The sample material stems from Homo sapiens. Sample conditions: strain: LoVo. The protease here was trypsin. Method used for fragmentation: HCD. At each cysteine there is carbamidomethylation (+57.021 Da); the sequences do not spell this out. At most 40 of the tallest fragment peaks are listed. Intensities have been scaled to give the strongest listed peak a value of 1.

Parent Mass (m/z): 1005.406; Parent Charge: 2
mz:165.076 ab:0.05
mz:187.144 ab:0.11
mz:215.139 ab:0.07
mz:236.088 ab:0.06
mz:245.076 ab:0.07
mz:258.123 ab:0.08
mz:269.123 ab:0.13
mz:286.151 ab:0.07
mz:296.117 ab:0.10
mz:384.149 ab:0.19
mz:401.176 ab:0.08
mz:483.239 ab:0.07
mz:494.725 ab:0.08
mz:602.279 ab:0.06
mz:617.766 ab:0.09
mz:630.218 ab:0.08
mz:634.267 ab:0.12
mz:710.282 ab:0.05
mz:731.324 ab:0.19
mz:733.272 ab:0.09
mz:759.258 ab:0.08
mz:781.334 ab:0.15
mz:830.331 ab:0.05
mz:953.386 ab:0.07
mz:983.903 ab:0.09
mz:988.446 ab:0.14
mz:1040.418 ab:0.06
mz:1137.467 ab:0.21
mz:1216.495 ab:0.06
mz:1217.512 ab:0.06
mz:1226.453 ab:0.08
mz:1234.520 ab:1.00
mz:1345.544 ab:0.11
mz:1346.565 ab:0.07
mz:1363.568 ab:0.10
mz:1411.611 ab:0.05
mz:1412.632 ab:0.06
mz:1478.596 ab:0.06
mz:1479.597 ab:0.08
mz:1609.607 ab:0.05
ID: (+43.01)-KNDMDEPPSGDFGGDEEK (0.99)
Modifications: carbamylation on the N-terminus
Molecular formula: C81H120N22O36S
Monoisotopic mass: 2008.7956 Da
Intensity explained: 63%
Bond coverage: 10 of 17
Protein: Chromodomain-helicase-DNA-binding protein 4 (CHD4, Q14839)
Position in protein: 577-594
Organism: Homo sapiens
Order taken from the database: K1-N2, G10-D11, G13-K18
Peak assignments:
mz:165.076 ab:0.05 <unknown>
mz:187.144 ab:0.11 <unknown>
mz:215.139 ab:0.07 <unknown>
mz:236.088 ab:0.06 <unknown>
mz:245.076 ab:0.07 <internal DE>
mz:258.123 ab:0.08 <unknown>
mz:269.123 ab:0.13 <b2-NH3>
mz:286.151 ab:0.07 <b2>
mz:296.117 ab:0.10 <unknown>
mz:384.149 ab:0.19 <b3-NH3>
mz:401.176 ab:0.08 <b3>
mz:483.239 ab:0.07 <unknown>
mz:494.725 ab:0.08 <unknown>
mz:602.279 ab:0.06 <unknown>
mz:617.766 ab:0.09 <y12²⁺>
mz:630.218 ab:0.08 <b5-NH3>
mz:634.267 ab:0.12 <y6>
mz:710.282 ab:0.05 <unknown>
mz:731.324 ab:0.19 <unknown>
mz:733.272 ab:0.09 <unknown>
mz:759.258 ab:0.08 <b6-NH3>
mz:781.334 ab:0.15 <y7>
mz:830.331 ab:0.05 <unknown>
mz:953.386 ab:0.07 <y9>
mz:983.903 ab:0.09 <unknown>
mz:988.446 ab:0.14 <unknown>
mz:1040.418 ab:0.06 <y10>
mz:1137.467 ab:0.21 <y11>
mz:1216.495 ab:0.06 <y12-H2O>
mz:1217.512 ab:0.06 <unknown>
mz:1226.453 ab:0.08 <unknown>
mz:1234.520 ab:1.00 <y12>
mz:1345.544 ab:0.11 <y13-H2O>
mz:1346.565 ab:0.07 <unknown>
mz:1363.568 ab:0.10 <y13>
mz:1411.611 ab:0.05 <unknown>
mz:1412.632 ab:0.06 <unknown>
mz:1478.596 ab:0.06 <y14>
mz:1479.597 ab:0.08 <y14 isotope>
mz:1609.607 ab:0.05 <unknown>